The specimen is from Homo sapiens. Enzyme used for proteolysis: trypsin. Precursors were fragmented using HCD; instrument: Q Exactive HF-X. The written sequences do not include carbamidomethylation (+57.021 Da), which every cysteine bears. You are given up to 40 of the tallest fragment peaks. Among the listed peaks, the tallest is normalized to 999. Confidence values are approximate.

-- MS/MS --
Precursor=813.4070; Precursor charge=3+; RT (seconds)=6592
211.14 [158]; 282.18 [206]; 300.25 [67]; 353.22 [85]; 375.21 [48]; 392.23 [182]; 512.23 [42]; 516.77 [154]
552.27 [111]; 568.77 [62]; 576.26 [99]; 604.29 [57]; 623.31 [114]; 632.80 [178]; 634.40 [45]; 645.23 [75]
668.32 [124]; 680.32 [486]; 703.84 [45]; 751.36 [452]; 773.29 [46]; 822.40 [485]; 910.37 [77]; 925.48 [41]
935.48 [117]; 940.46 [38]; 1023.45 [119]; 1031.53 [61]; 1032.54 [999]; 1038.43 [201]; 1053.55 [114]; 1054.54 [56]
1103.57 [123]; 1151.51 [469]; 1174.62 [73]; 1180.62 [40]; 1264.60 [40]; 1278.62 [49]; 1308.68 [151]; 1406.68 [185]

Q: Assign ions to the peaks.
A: int. PL (211.14), int. PAL (282.18), int. LAAP (353.22), y4-NH3 (375.21), y4 (392.23), y11^2+ (516.77), y5 (552.27), y6 (623.31), int. PPGS[Phospho]PE (645.23), y7 (680.32), y8 (751.36), b8 (773.29), y9 (822.40), y10 (935.48), b11-H3PO4 (940.46), y11 (1032.54), b11 (1038.43), b12-H3PO4 (1053.55), y12 (1103.57), b12 (1151.51), y13 (1174.62), b13 (1264.60), b15-H3PO4 (1308.68), b15 (1406.68)

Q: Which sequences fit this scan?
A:
1) GAPPGS[Phospho]PEPPALLAAPLAAGACPGGR[Label:13C(6)], very strong

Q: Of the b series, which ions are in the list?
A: b8, b11, b12, b13 and b15.

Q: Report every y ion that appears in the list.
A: y4, y5, y6, y7, y8, y9, y10, y11, y12 and y13.

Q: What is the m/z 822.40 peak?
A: Identity of m/z 822.40: y9 - the last 9 residues (AAGACPGGR), charge 1+.